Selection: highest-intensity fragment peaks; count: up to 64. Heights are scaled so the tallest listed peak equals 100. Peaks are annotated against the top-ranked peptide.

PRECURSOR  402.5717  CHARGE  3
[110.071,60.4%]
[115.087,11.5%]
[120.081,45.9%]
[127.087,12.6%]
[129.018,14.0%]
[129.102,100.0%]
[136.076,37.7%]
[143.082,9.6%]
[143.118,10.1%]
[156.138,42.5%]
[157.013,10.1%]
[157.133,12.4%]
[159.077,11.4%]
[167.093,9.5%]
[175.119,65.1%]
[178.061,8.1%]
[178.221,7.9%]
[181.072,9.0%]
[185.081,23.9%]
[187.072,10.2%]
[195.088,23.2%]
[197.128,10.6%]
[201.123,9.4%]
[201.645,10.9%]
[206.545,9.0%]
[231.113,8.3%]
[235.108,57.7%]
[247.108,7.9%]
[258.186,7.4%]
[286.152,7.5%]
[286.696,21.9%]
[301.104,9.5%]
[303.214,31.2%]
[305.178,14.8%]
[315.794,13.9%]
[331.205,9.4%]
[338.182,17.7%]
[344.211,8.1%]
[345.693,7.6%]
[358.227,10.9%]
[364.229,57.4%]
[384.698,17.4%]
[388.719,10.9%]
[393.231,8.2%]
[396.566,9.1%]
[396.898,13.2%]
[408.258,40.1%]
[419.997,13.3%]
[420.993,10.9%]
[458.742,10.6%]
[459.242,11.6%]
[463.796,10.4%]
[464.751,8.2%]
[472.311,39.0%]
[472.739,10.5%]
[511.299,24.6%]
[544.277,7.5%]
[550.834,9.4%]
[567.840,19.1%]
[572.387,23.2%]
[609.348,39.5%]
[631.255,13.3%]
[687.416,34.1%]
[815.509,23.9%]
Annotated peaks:
| m/z | ion |
|---|---|
| 175.119 | y1 +R |
| 303.214 | y2 +K |
| 201.645 | y3++ +V |
| 258.186 | y4++ +L |
| 572.387 | y5 +G |
| 286.696 | y5++ |
| 687.416 | y6 +D |
| 344.211 | y6++ |
| 815.509 | y7 +K |
| 408.258 | y7++ |
| 364.229 | y9+++ +FK |
| 463.796 | y8-NH3++ |
| 235.108 | a2 |
| 396.566 | prec-H2O+++ |
| 396.898 | prec-NH3+++ |
| 120.081 | Imm-F |
Ranking:
1. DFKKDGLVKR - firm
Elemental formula: C54H92N16O15 | Calculated mass: 1204.6928 Da | Precursor error: +0.4 ppm | Cleavages seen: 8 of 9 | Protein's organism: Homo sapiens

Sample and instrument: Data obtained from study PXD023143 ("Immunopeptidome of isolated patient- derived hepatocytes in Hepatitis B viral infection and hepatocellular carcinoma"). Species sampled: Homo sapiens. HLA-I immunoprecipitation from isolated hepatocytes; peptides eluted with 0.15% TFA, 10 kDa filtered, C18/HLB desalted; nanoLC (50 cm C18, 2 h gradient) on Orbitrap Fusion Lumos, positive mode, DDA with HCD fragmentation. The sample: extract: HLA-I bound peptides (immunoprecipitation). Protease digestion: not performed. Acquisition: HCD on Orbitrap Fusion Lumos.